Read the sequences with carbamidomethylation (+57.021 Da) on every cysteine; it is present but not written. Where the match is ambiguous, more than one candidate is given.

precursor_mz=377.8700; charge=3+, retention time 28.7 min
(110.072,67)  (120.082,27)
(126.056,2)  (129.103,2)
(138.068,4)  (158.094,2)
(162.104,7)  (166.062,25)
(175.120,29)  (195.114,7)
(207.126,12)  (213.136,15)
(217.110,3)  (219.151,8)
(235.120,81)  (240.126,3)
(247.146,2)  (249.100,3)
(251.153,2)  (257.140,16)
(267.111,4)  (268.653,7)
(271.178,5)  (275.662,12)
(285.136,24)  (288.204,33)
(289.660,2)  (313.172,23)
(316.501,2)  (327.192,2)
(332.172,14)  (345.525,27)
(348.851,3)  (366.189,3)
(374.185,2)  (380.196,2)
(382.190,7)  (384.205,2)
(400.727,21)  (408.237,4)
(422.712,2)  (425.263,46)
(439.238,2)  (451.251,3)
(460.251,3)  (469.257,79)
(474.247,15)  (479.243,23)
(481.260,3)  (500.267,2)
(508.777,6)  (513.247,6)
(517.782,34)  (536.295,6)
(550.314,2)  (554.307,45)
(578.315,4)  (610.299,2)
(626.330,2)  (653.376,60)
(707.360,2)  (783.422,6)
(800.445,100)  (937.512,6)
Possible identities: {"PPHFVEHIR": "90%"}
Mods: none
Theoretical neutral mass: 1130.5985 Da
Error: -9.1 ppm
Protein: Protein N-terminal asparagine amidohydrolase (NTAN1, Q96AB6)
Taxon: Homo sapiens
Neutral mass: 1130.588 Da
Residues whose order the peaks leave open: none
Peak identities: 110.072 imm. H, 120.082 imm. F, 158.094 y1-NH3, 175.120 y1, 195.114 b2, 207.126 int. PH-CO, 213.136 y3++, 219.151 int. FV-CO, 235.120 int. PH, 240.126 b4++, 247.146 int. FV, 249.100 int. EH-H2O, 251.153 int. HI, 257.140 int. HF-CO, 267.111 int. EH, 268.653 y4-H2O++, 271.178 y2-NH3, 285.136 int. HF, 288.204 y2, 289.660 b5++, 313.172 y7+++, 327.192 y5++, 332.172 b3, 345.525 y8+++, 380.196 int. EHI, 382.190 int. PHF, 384.205 int. HFV, 400.727 y6++, 408.237 y3-NH3, 422.712 b7++, 425.263 y3, 451.251 a4, 460.251 y7-H2O++, 469.257 y7++, 479.243 b4, 481.260 int. PHFV, 508.777 y8-H2O++, 513.247 int. HFVE, 517.782 y8++, 536.295 y4-H2O, 550.314 a5, 554.307 y4, 578.315 b5, 610.299 int. PHFVE, 653.376 y5, 707.360 b6, 783.422 y6-NH3, 800.445 y6, 937.512 y7

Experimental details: The biological source of the sample is Homo sapiens. Fragment ions were generated by HCD.